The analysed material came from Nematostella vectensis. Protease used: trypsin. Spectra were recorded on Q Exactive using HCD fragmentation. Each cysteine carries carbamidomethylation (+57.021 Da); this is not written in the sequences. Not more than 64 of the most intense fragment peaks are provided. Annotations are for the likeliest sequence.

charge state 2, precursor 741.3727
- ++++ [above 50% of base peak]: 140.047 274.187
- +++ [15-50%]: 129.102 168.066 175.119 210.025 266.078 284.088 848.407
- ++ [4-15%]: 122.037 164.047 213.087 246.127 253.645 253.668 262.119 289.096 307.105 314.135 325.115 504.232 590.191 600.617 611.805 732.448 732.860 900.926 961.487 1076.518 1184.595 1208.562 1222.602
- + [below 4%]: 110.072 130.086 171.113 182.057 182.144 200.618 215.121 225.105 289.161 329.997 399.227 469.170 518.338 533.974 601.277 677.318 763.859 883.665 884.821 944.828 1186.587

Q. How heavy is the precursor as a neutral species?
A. It is 1480.731 Da, since (m/z − 1.00728) × 2 gives that value.

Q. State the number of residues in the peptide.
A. 12 residues long.

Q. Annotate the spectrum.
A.
- 175.119: y1+
- 274.187: y2+
- 504.232: y4+
- 848.407: y7+
- 961.487: y8+
- 1222.602: y10+
- 611.805: y10++
- 677.318: y11++
- 1208.562: b10+
- 1076.518: b9-NH3+
- 732.860: p-NH3++

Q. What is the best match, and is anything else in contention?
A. KMFNLSKEDDVR, 0.99

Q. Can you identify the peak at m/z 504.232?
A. m/z 504.232 = y4+; the last 4 residues (DDVR), charge 1+.

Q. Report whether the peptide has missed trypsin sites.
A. Yes; the enzyme missed 2, after K1 and K7.

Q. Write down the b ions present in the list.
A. b10.